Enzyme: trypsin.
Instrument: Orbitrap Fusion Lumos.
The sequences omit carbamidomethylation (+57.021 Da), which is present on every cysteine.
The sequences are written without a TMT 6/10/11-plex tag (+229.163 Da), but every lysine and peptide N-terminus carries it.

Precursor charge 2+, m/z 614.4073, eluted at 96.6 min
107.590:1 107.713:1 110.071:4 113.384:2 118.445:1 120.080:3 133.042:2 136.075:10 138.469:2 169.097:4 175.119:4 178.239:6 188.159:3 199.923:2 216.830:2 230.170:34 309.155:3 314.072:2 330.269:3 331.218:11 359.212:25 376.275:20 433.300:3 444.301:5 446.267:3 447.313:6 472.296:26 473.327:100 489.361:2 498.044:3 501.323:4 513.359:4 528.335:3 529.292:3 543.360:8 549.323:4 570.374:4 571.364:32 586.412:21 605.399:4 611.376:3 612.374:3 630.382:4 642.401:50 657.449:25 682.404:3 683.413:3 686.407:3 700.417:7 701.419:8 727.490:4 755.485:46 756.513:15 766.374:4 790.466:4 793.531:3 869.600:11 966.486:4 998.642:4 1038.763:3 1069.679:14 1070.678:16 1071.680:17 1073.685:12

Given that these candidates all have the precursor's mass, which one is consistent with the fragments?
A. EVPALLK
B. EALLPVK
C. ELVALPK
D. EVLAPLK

Answer: C

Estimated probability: 0.99
Interpreted peaks: tag ion (230.170), a(1) (331.218), b(1) (359.212), y(1) (376.275), a(2) (444.301), b(2) (472.296), y(2) (473.327), b(3) (571.364), y(3) (586.412), precursor-H2O²⁺ (605.399), b(4) (642.401), y(4) (657.449), a(5) (727.490), b(5) (755.485), y(5) (756.513), y(6) (869.600)